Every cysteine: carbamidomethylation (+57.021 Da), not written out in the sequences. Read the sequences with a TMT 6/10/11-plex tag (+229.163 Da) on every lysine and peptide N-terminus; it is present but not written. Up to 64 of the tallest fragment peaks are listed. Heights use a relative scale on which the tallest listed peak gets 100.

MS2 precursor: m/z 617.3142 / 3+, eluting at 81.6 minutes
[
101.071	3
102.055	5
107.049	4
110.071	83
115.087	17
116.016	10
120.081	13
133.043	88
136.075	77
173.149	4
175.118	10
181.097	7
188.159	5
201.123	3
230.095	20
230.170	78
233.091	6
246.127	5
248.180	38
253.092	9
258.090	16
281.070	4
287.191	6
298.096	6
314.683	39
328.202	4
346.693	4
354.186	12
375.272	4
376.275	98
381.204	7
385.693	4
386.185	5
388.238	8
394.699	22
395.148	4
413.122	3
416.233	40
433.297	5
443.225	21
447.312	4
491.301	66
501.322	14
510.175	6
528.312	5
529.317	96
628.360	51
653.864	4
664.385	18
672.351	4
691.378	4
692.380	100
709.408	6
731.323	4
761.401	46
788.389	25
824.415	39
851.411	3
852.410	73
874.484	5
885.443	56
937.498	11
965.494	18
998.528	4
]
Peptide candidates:
1. GELYCLPCHDK - very high
Precursor mass error: -3.3 ppm; Share of listed intensity explained: 83%; Backbone bonds with an ion: 10 of 10; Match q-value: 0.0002; Neutral mass: 1848.921 Da; Residues whose order the peaks leave open: none
Marked peaks: 102.055 Imm-E, 110.071 Imm-H, 133.043 Imm-C(cam), 136.075 Imm-Y, 230.095 internal-PC-CO, 230.170 cleaved tag, 253.092 internal-HD, 258.090 internal-PC, 287.191 b1, 298.096 internal-CH, 314.683 y3++, 376.275 y1, 385.693 y4-H2O++, 386.185 y4-NH3++, 388.238 a2, 394.699 y4++, 395.148 internal-PCH, 413.122 internal-CHD, 416.233 b2, 443.225 y5++, 491.301 y2, 501.322 a3, 510.175 internal-PCHD, 529.317 b3, 628.360 y3, 664.385 a4, 692.380 b4, 788.389 y4, 824.415 a5, 852.410 b5, 885.443 y5, 937.498 a6, 965.494 b6, 998.528 y6

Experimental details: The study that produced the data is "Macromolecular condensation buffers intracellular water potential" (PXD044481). organism=Mus musculus. Recorded for this sample: material: primary lung fibroblasts; tmt channels: control, hypoosmotic, hyperosmotic, low temperature, high temperature (duplicates) mixed in one run. Digestion was done with trypsin. Measured on Q Exactive (HCD).